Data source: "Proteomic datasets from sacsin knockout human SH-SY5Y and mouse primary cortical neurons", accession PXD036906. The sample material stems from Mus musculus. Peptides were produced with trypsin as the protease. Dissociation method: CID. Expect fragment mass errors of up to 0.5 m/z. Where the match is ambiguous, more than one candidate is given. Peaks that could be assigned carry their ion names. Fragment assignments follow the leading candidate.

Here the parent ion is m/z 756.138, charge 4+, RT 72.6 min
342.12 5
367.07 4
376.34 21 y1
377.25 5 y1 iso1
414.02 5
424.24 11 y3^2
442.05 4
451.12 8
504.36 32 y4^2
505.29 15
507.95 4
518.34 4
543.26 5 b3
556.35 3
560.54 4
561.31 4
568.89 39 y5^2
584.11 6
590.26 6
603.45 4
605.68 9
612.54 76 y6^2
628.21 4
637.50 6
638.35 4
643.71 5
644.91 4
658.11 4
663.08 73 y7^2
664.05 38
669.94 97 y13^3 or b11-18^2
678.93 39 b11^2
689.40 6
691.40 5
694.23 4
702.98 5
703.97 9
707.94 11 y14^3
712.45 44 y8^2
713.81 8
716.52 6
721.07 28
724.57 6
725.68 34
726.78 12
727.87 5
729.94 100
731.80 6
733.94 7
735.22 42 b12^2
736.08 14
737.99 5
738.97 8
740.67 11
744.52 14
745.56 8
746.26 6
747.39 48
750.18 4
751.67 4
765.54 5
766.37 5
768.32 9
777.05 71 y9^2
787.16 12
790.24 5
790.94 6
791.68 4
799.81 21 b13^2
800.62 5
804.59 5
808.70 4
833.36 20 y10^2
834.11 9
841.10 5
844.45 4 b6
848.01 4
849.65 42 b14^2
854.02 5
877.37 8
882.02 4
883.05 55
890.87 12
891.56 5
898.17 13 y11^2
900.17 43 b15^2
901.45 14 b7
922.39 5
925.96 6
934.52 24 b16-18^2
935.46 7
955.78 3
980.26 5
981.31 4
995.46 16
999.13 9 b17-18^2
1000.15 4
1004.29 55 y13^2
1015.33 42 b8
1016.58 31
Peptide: [TMT6plex]-AIEDEGGNPDEIEVTSEC[Carbamidomethyl]NK[TMT6plex]K[TMT6plex] (99%)
Modifications: a TMT 6/10/11-plex tag on the N-terminus, carbamidomethylation on C18, a TMT 6/10/11-plex tag on K20 and a TMT 6/10/11-plex tag on K21
Calculated mass: 3020.5217 Da
Share of listed intensity explained: 53%
Cleavages seen: 14 of 20
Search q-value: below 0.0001
From protein: Scaffold attachment factor B1 (Safb, D3YXK2)
Taxon: Mus musculus
Observed mass: 3020.523 Da
Stretches of unproven order: A1-E3, D4-G6, P9-D10, N19-K20